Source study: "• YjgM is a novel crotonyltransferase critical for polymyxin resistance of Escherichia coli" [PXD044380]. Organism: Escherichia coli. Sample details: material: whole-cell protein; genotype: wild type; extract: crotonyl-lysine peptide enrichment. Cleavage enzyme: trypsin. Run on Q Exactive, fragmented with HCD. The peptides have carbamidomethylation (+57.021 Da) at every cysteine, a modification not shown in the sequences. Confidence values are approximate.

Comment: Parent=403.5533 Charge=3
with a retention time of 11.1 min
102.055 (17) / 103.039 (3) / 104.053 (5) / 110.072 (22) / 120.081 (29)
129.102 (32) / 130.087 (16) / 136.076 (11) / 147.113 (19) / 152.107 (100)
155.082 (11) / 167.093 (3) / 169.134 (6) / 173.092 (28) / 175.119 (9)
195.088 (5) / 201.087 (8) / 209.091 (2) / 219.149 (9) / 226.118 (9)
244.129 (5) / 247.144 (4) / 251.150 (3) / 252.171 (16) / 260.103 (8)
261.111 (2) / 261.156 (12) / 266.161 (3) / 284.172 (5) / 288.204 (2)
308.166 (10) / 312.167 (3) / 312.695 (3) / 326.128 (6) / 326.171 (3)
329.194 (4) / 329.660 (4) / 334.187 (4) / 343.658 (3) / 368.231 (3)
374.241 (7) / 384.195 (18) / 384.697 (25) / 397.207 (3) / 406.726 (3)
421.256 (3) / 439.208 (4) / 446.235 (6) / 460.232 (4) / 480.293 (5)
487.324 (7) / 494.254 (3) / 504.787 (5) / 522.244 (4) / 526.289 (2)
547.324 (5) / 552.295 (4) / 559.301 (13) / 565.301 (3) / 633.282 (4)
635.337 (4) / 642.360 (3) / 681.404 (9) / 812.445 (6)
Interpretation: AEK[Crotonyl]MGHLLNK
Confidence: firm
Modified residues: crotonylation on K3
Elemental formula: C53H89N15O15S
Precursor error: -0.2 ppm
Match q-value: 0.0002
Protein: GTP cyclohydrolase-2 (ribA, P0A7I8)
Location: 187-196
Species: Escherichia coli
Order not shown by the fragments: A1-E2
Fragment matches: 102.055 = immonium E, 104.053 = immonium M, 110.072 = immonium H, 129.102 = y1-H2O, 130.087 = y1-NH3, 147.113 = y1, 173.092 = a2, 201.087 = b2, 244.129 = y2-NH3, 261.156 = y2, 312.695 = y5(2+), 326.128 = internal MGH, 374.241 = y3, 397.207 = b3, 406.726 = y7(2+), 421.256 = internal GHLL, 487.324 = y4, 504.787 = y8(2+), 681.404 = y6, 812.445 = y7